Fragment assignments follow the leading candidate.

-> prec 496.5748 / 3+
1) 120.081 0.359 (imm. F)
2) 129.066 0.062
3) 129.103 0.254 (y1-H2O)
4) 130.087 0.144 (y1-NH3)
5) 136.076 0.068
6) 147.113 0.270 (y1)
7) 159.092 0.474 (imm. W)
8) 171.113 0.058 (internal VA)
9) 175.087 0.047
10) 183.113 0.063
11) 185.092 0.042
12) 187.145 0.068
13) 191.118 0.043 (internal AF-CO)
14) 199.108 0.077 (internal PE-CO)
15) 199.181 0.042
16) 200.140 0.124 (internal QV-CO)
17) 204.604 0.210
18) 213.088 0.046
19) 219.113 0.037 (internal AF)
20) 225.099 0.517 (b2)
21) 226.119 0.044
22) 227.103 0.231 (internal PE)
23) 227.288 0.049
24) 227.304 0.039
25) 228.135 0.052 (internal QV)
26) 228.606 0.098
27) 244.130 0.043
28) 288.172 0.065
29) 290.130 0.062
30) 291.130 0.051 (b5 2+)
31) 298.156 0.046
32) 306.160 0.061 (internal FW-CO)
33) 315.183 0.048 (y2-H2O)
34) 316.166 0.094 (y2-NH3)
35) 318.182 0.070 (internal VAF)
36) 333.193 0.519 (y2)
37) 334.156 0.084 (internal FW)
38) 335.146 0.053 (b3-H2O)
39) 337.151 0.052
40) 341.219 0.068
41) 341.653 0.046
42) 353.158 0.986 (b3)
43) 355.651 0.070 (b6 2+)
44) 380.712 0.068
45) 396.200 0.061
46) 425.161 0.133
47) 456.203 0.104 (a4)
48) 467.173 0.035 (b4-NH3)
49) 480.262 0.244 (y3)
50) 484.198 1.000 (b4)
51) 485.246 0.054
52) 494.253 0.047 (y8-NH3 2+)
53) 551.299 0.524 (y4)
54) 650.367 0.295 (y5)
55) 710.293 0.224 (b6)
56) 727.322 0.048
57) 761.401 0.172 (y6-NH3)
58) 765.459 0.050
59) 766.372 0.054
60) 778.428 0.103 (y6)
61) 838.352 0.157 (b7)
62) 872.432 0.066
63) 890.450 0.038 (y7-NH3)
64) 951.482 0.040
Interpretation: SHQMPEQVAFWK, probability 0.99
Elemental formula: C68H98N18O18S; Monoisotopic mass: 1486.7027 Da; Error: -0.1 ppm; Matched intensity: 81%; Bond coverage: 10 of 11; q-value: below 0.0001; Observed mass: 1486.703 Da; Residues whose order the peaks leave open: S1-H2

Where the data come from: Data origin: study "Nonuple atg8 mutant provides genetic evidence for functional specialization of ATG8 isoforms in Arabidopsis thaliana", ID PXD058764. Sample organism: Arabidopsis thaliana. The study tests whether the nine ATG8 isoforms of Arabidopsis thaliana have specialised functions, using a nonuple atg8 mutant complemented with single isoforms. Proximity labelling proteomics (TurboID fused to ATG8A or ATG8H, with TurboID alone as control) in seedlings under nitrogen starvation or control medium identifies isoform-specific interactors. Sample conditions: strain: Col-0; material: seedlings, 7-day-old; extract: streptavidin pull-down of biotinylated proteins, on-bead trypsin digest. The proteins had been digested by trypsin. Mass spectrometer Orbitrap Exploris 480, fragmentation HCD.